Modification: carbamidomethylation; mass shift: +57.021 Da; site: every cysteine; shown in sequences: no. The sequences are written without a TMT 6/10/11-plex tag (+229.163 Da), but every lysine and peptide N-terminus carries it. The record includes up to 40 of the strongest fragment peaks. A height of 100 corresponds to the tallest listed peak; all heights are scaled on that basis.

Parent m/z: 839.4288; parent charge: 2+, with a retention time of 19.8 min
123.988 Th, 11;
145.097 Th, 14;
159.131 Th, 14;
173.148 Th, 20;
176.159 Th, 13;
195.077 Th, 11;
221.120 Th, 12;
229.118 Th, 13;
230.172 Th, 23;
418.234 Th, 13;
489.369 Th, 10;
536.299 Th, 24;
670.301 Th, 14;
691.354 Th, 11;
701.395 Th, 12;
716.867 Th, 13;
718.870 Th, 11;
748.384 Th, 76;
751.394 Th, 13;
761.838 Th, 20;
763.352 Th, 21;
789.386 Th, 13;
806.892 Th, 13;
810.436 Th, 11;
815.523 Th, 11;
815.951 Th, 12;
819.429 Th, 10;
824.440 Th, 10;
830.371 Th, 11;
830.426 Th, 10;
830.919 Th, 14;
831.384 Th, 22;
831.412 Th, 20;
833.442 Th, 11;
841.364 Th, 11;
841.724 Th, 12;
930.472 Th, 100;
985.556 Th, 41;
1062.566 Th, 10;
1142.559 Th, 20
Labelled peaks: -
Candidate: no confident match

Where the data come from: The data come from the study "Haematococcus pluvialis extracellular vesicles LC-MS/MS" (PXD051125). The study profiles the proteins of extracellular vesicles isolated from the culture medium of the microalga Haematococcus pluvialis at three growth stages (green vegetative motile, green nonmotile, red nonmotile cyst), grown under high light and sodium acetate stress. Two biological replicates per stage were TMT-labelled, pooled, and fractionated by HPLC before LC-MS/MS. Conditions of this sample: organism: Haematococcus pluvialis; material: extracellular vesicles from culture medium; treatment: high light (350 µmol/m2/s) and sodium acetate (45 mM) stress; extract: exosome protein extraction kit, tryptic peptides; method: TMT labelling, HPLC fractionation, LC-MS/MS. Proteins were proteolysed with trypsin.